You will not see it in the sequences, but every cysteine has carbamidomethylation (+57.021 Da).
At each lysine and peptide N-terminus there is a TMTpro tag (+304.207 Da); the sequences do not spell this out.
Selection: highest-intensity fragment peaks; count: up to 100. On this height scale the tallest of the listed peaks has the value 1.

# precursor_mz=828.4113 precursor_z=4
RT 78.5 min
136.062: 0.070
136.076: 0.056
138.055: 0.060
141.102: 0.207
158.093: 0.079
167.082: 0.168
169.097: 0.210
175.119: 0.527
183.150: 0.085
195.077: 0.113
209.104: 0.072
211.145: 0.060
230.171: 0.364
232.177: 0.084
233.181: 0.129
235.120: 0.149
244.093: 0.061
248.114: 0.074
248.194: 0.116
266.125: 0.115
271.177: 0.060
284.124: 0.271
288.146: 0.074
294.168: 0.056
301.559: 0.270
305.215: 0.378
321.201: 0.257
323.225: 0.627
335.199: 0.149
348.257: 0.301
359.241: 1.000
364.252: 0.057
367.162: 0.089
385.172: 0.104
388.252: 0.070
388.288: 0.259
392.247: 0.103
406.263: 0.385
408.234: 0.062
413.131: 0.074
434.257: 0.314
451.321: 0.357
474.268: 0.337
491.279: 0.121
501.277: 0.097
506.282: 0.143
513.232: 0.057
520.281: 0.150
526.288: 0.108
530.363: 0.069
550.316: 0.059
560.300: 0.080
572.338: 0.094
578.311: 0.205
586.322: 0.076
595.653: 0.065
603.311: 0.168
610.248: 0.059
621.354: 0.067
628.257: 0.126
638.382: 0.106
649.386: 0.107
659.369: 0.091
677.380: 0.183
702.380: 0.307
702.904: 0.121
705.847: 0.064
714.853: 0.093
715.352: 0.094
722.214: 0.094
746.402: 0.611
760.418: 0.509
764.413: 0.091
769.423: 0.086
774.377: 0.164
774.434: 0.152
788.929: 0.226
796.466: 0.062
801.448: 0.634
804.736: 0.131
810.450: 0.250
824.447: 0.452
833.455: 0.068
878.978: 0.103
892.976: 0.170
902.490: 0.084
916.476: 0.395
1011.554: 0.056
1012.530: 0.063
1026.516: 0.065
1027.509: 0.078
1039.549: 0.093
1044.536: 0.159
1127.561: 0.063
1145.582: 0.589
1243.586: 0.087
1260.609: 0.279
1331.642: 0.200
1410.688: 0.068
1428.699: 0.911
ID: EGSVS[Phospho]PKEDGAHPADTQDVVEDALR
Probability: 99%
Modifications: phosphorylation on S5
Calculated mass: 3309.6011 Da
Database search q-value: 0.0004
Protein: Thioredoxin-related transmembrane protein 4 (Tmx4, Q8C0L0)
Observed mass: 3309.616 Da
Marked peaks: 175.119 y1 | 359.241 y3 | 474.268 y4 | 603.311 y5 | 702.380 y6 | 801.448 y7 | 916.476 y8 | 1044.536 y9 | 1145.582 y10 | 1260.609 y11 | 1331.642 y12 | 1428.699 y13 | 714.853 y13²⁺ | 434.257 b1 | 491.279 b2 | 578.311 b3 | 677.380 b4 | 158.093 y1-NH3 | 271.177 y2-NH3 | 1026.516 y9-H2O | 1027.509 y9-NH3 | 1127.561 y10-H2O | 1243.586 y11-NH3 | 705.847 y13-H2O²⁺ | 774.377 y14-H2O²⁺ | 560.300 b3-H2O | 659.369 b4-H2O | 746.402 b5-H3PO4 | 638.382 b7-H3PO4²⁺ | 702.904 b8-H3PO4²⁺ | 760.418 b9-H3PO4²⁺ | 788.929 b10-H3PO4²⁺ | 824.447 b11-H3PO4²⁺ | 892.976 b12-H3PO4²⁺ | 406.263 a1 | 550.316 a3 | 649.386 a4 | 141.102 PA-CO internal | 169.097 PA internal | 209.104 AH internal | 235.120 HP internal | 244.093 QD internal | 266.125 GAH internal | 284.124 PAD internal | 385.172 PADT internal | 513.232 PADTQ internal | 530.363 PK internal | 628.257 PADTQD internal | 774.434 PKED internal | 902.490 PKEDGA internal | 305.215 tag ion | 715.352 y13²⁺ 13C

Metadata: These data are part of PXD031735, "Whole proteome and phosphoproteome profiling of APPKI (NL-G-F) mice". The sample was obtained from Mus musculus. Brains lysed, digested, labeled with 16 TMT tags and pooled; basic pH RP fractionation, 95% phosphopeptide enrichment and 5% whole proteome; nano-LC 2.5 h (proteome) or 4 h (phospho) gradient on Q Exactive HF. Experimental condition: material: brain. Protein digestion was performed with trypsin. Fragment spectra were generated by HCD and measured on Q Exactive HF.